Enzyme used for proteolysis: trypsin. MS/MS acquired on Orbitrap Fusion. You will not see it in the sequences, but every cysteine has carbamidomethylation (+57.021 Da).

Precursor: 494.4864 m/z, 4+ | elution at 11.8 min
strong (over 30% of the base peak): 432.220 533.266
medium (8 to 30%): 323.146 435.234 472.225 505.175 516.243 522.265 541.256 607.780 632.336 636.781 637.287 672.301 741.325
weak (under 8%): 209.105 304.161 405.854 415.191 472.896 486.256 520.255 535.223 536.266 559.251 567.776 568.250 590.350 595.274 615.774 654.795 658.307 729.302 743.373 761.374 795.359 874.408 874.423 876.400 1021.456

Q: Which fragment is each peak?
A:
  304.161 y2 +ER
  432.220 y3 +Q
  533.266 y4 +T
  632.336 y5 +V
  761.374 y6 +E
  876.400 y7 +D
  209.105 b2 +AH
  323.146 b3 +N
  535.223 b5 +PN(+0.98)
  729.302 b7 +GH
  607.780 b11++
  672.301 b12++ +E
  415.191 y3-NH3
  516.243 y4-NH3
  743.373 y6-H2O
  541.256 b10-H2O++
  486.256 internal LKED

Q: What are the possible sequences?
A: AHNPN(+0.98)GHLKEDEVTQER
Assignment confidence: good, 95%

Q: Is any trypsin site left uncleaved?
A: Missed after K9; count 1.

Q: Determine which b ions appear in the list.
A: b2, b3, b5, b7, b11 and b12.

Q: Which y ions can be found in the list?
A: y2, y3, y4, y5, y6 and y7.

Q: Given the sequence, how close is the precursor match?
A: Expected m/z 494.4871; deviation -1.3 ppm.